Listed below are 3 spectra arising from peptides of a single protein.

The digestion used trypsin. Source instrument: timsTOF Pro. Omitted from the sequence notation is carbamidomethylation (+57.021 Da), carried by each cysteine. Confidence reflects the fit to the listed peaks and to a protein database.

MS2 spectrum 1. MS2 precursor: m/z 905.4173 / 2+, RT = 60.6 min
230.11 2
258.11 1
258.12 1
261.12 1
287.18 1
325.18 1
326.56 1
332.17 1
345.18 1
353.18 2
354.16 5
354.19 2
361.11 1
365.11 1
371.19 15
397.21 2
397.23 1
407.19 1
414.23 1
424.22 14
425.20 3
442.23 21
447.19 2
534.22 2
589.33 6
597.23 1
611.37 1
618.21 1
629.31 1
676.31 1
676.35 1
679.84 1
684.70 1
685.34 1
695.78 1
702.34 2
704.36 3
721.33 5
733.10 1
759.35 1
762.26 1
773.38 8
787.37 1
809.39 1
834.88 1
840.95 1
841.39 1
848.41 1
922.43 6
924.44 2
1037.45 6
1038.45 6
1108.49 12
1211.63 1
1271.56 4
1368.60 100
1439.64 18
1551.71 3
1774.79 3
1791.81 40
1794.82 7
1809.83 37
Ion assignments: 258.11: b2; 353.18: b3-H2O; 354.16: b3-NH3; 371.19: b3; 414.23: a4; 424.22: b4-H2O; 425.20: b4-NH3; 442.23: b4; 447.19: internal PYAD; 534.22: internal PYADS; 589.33: y5; 702.34: b6; 704.36: y6; 773.38: b7; 841.39: y15++; 922.43: y8; 1037.45: y9; 1038.45: y9 13C; 1108.49: y10; 1271.56: y11; 1368.60: y12; 1439.64: y13; 1809.83: precursor
Peptide call: QELAPYADSMDTEALR [99%]

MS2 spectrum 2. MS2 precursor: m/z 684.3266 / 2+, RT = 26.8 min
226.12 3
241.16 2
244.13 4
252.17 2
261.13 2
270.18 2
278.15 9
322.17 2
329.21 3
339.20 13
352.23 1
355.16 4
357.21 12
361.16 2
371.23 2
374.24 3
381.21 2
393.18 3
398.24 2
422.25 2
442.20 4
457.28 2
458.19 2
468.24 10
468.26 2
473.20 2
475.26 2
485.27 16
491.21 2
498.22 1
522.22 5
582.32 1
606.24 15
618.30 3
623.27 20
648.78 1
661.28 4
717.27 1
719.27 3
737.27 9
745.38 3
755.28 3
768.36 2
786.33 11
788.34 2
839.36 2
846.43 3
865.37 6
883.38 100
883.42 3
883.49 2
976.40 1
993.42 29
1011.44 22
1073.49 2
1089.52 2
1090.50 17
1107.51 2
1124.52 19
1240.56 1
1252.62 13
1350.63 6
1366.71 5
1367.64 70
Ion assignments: 226.12: b2-H2O; 244.13: b2; 261.13: y2-NH3; 278.15: y2; 329.21: a3; 339.20: b3-H2O; 357.21: b3; 393.18: y3; 442.20: y7++; 457.28: a4; 468.24: b4-NH3; 485.27: b4; 491.21: internal PYTE; 522.22: y4; 582.32: b5; 606.24: y5-NH3; 618.30: y10-NH3++; 623.27: y5; 737.27: internal PYTEDM; 745.38: b6; 786.33: y6; 846.43: b7; 865.37: y7-H2O; 883.38: y7; 993.42: y8-H2O; 1011.44: y8; 1090.50: b9; 1107.51: y9-NH3; 1124.52: y9; 1252.62: y10; 1367.64: precursor
Peptide call: DKLQPYTEDMK [99%]

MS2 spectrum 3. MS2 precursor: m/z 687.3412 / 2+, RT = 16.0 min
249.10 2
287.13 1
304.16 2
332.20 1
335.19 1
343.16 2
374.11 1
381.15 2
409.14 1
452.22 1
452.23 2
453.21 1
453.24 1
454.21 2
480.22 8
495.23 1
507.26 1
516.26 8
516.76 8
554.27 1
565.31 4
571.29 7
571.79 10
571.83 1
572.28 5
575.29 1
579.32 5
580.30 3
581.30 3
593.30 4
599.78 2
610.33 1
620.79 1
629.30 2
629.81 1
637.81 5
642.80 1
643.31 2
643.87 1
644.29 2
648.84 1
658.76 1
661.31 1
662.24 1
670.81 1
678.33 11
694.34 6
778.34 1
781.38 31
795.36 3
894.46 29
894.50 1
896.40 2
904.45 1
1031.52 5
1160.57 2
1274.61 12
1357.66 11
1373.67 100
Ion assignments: 287.13: y2-NH3; 304.16: y2; 343.16: b3; 381.15: internal DQH; 480.22: b4; 507.26: y8-H2O++; 516.26: y8++; 516.76: y8++ 13C; 565.31: a5; 571.29: y9-H2O++; 571.79: y9-NH3++; 575.29: b5-H2O; 579.32: y4; 580.30: y9++; 593.30: b5; 629.30: y10-NH3++; 637.81: y10++; 678.33: precursor-H2O++; 694.34: y5; 778.34: b7-NH3; 781.38: y6; 795.36: b7; 894.46: y7; 1031.52: y8; 1274.61: y10; 1373.67: precursor
Peptide call: VDQHLSDFKER [99%]

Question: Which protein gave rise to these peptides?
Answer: Apolipoprotein A-I-like (LOC116042665, A0A8D0A1Z6, Sander lucioperca).

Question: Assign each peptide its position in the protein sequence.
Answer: DKLQPYTEDMK (125-135), QELAPYADSMDTEALR (147-162), VDQHLSDFKER (198-208).

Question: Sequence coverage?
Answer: 14% (38 of 264 residues).